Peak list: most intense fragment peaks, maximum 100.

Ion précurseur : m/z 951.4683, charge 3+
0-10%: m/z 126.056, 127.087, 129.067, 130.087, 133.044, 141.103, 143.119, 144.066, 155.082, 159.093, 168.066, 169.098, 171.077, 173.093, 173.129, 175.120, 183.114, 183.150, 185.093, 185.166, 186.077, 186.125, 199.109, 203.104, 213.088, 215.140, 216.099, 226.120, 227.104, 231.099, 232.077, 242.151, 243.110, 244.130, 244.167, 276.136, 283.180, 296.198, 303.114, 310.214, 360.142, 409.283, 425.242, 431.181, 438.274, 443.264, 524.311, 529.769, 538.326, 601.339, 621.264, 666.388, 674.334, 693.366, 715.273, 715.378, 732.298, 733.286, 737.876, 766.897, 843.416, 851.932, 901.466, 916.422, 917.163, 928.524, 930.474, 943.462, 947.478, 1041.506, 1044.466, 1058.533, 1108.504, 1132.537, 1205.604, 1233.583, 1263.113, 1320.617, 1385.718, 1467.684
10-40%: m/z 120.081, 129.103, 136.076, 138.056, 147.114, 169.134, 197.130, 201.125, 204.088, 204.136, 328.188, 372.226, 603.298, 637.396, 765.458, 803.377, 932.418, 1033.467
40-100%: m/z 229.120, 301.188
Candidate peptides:
  VEVPVIQYNTNQFSTVTEEAC(cam)AAPGK (99%)
Molecular formula: C124H194N32O43S
Matched intensity: 77%
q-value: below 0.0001
Measured neutral mass: 2851.383 Da
Order not fixed by the main ion series: V1-E2, N9-Q12
Fragment ions:
| m/z | ion |
|---|---|
| 147.114 | y1 |
| 204.136 | y2 |
| 301.188 | y3 |
| 372.226 | y4 |
| 443.264 | y5 |
| 603.298 | y6 |
| 674.334 | y7 |
| 803.377 | y8 |
| 932.418 | y9 |
| 1033.467 | y10 |
| 1132.537 | y11 |
| 1233.583 | y12 |
| 1320.617 | y13 |
| 1467.684 | y14 |
| 1108.504 | y20++ |
| 1263.113 | y23++ |
| 229.120 | b2 |
| 328.188 | b3 |
| 425.242 | b4 |
| 524.311 | b5 |
| 637.396 | b6 |
| 765.458 | b7 |
| 928.524 | b8 |
| 1385.718 | b12 |
| 129.103 | y1-H2O |
| 130.087 | y1-NH3 |
| 186.125 | y2-H2O |
| 283.180 | y3-H2O |
| 201.125 | a2 |
| 127.087 | int. PG-CO |
| 141.103 | int. AP-CO |
| 155.082 | int. PG |
| 169.098 | int. AP |
| 169.134 | int. VP-CO |
| 197.130 | int. VP |
| 203.104 | int. TE-CO |
| 213.088 | int. TE-H2O |
| 216.099 | int. NT |
| 226.120 | int. APG |
| 231.099 | int. TE |
| 232.077 | int. AC(cam) |
| 242.151 | int. IQ |
| 243.110 | int. NQ |
| 276.136 | int. QF |
| 296.198 | int. VPV |
| 303.114 | int. AC(cam)A |
| 310.214 | int. PVI |
| 360.142 | int. TEE |
| 409.283 | int. VPVI |
| 431.181 | int. TEEA |
| 438.274 | int. PVIQ |
| 601.339 | int. PVIQY |
| 715.378 | int. PVIQYN |
| 120.081 | immonium F |
| 133.044 | immonium C(cam) |
| 136.076 | immonium Y |

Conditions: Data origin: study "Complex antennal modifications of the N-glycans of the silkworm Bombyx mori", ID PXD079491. The biological source of the sample is Bombyx mori. Conditions of this sample: extract: HILIC glycopeptide enrichment, trypsin in-solution digest. The digesting enzyme was trypsin. Acquisition: HCD on Q Exactive HF.